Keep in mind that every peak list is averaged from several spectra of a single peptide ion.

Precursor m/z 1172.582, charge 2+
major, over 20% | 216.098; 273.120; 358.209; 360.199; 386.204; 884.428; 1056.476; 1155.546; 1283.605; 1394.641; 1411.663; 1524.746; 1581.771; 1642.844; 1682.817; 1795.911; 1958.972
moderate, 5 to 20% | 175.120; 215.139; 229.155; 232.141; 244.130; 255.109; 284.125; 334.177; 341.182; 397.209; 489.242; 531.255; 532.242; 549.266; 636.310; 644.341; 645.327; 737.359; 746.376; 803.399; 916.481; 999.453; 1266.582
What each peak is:
y(10): 1056.476
y(15): 1581.771
y(16): 1682.817
b(2): 216.098
b(3): 273.120
y(8): 884.428
y(13): 1411.663
y(11): 1155.546
y(4): 360.199
y(12): 1283.605
b(4): 386.204
y(17): 1795.911
y(18): 1958.972
y(13)-NH3: 1394.641
y(14): 1524.746
a(4): 358.209
y(7): 737.359
y(6): 636.310
y(5): 489.242
y(12)-NH3: 1266.582
b(5): 549.266
y(2): 232.141
b(6)-NH3: 645.327
b(3)-H2O: 255.109
b(5)-NH3: 532.242
y(9): 999.453
b(7)-NH3: 746.376
b(6)-H2O: 644.341
b(9)-NH3: 916.481
y(1): 175.120
b(5)-H2O: 531.255
b(8)-NH3: 803.399
GIY internal: 334.177
LT internal: 215.139
Candidate sequences:
#1 NTGIYLTGLQQVGDFTFEGAGR	firm, 99%
PTMs: none; Formula: C104H158N28O34; Theoretical neutral mass: 2343.1495 Da; Bonds covered: 19 of 21; Order taken from the database: N1-T2, G19-A20

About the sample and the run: Source organism: Escherichia coli. Peptides were fragmented with HCD.